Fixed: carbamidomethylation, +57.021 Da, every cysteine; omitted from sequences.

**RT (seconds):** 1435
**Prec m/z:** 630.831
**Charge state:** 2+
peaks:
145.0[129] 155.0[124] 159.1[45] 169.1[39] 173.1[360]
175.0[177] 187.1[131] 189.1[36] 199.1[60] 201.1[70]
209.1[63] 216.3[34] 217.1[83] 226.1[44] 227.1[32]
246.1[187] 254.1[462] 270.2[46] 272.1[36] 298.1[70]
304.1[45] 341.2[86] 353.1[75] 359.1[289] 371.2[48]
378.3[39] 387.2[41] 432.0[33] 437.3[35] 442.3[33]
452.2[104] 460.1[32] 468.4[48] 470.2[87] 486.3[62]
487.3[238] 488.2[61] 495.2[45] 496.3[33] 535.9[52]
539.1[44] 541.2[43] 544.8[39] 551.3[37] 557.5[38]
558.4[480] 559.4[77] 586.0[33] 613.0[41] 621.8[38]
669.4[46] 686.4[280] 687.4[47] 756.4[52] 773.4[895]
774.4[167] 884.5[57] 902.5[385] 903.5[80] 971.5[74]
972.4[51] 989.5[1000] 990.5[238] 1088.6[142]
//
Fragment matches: a2 (145.0), b2-H2O (155.0), b2 (173.1), y1 (175.0), y2 (246.1), b3-H2O (254.1), b3 (272.1), b4-H2O or y3-H2O (341.2), b4 or y3 (359.1), y8++ (452.2), b5-H2O (470.2), y4 (487.3), y9++ (495.2), y10++ (544.8), y5 (558.4), y5 isotope (559.4), precursor-H2O++ (621.8), y6-NH3 (669.4), y6 (686.4), y6 isotope (687.4), y7 (773.4), y8 (902.5), y8 isotope (903.5), y9-H2O (971.5), y9 (989.5), y9 isotope (990.5), y10 (1088.6)
Peptide: ATVSESQAQLAR
Probability: 0.99
Close rivals: none
Modifications: none; Matched intensity: 76%; Bond coverage: 9 of 11; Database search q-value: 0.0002; Protein match: Efflux RND transporter periplasmic adaptor subunit (N4G62_02745, A0ABU5LMK5); Position in protein: 134-145; Stretches of unproven order: A1-T2, Q9-L10

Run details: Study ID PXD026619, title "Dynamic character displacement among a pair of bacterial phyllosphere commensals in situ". Organisms in this study: Rhizobium sp. Leaf68 and Sphingomonas sp. Leaf257. The proteins were cleaved with trypsin. The measurements used Orbitrap Fusion as the mass spectrometer and HCD for fragmentation. Fragment masses are of low resolution, good to about 0.5 m/z.